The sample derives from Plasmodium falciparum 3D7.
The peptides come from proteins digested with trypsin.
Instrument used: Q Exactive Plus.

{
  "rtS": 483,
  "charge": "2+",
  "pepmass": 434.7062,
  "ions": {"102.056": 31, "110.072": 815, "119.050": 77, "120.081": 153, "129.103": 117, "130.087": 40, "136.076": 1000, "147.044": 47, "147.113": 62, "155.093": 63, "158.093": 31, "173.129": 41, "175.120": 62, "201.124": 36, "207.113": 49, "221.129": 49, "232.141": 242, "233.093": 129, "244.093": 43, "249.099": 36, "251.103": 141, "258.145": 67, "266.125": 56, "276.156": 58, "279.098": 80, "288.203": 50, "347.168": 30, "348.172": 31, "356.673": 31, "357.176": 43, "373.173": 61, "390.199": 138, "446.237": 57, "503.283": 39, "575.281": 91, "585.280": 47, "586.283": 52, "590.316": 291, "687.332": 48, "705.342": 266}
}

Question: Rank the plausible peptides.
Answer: YDSINEK
Posterior probability: 99%
Other contenders: none found

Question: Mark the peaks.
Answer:
- immonium E, 102.056
- y1-H2O, 129.103
- y1-NH3, 130.087
- immonium Y, 136.076
- y1, 147.113
- internal SI-CO, 173.129
- internal SI, 201.124
- internal NE, 244.093
- a2, 251.103
- y2-H2O, 258.145
- y2, 276.156
- b2, 279.098
- internal INE, 357.176
- y3-NH3, 373.173
- y3, 390.199
- y4, 503.283
- y5, 590.316
- y6-H2O, 687.332
- y6, 705.342

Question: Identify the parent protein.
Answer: Osmiophilic body protein G377 (PF3D7_1250100, Q8I4T3), residues 2627 to 2633.

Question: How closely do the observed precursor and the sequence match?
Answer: Referenced to the computed m/z of 434.7060, the error is +0.5 ppm.

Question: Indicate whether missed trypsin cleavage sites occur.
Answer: Zero.

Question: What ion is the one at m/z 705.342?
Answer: Peak m/z 705.342 -> y6: the last 6 residues (DSINEK), charge 1+.